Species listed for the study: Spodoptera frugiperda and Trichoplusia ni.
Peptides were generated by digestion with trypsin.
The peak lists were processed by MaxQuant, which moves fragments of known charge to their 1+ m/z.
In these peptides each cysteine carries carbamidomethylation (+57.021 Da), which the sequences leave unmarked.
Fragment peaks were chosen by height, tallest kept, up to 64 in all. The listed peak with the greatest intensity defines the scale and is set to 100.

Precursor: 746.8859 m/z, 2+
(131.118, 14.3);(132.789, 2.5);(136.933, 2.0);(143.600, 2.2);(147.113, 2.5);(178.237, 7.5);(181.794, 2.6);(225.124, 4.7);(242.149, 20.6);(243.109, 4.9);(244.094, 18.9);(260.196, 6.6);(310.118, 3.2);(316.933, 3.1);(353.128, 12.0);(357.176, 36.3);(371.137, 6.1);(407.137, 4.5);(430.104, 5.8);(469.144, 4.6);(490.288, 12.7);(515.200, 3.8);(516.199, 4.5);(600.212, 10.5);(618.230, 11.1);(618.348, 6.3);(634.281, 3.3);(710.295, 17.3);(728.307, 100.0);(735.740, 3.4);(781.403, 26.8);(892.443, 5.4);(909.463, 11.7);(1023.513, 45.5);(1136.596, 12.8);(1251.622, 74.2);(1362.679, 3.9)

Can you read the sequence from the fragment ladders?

Precursor m/z 746.8859, charge 2+, neutral mass 1491.757 Da.

The y-ion series, read from the C-terminus, with a start of 19.018 (water plus a proton):
y1 147.113: +128.095 = K
y2 260.196: +113.083 = L/I
y4 490.288: +230.092 = a gap that fits E + T, or M + V (order open)
y5 618.348: +128.060 = Q
y6 781.403: +163.055 = Y
y7 909.463: +128.060 = Q
y8 1023.513: +114.050 = N
y9 1136.596: +113.083 = L/I
y10 1251.622: +115.026 = D
Going from the last y ion to the whole peptide (MH+): 241.14 = a gap that fits L/I + Q (order open)

b ladder (N-terminus first), start = proton (1.007):
b2 242.149: +241.142 = a gap that fits L/I + Q (order open)
b3 357.176: +115.027 = D

From these steps alone: <241.142>DLNQYQ<230.092>LK. Read L as L or I.

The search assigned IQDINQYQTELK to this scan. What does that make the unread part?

Gap 241.142 -> IQ (241.143)
Gap 230.092 -> TE (230.090)
Whole peptide: calculated 1491.757 Da, measured 1491.757.

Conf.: very high
Assignments: 147.113: y1, 225.124: b2-NH3, 242.149: b2, 243.109: internal-NQ, 244.094: internal-QD, 260.196: y2, 357.176: b3, 490.288: y4, 618.348: y5, 781.403: y6, 892.443: y7-NH3, 909.463: y7, 1023.513: y8, 1136.596: y9, 1251.622: y10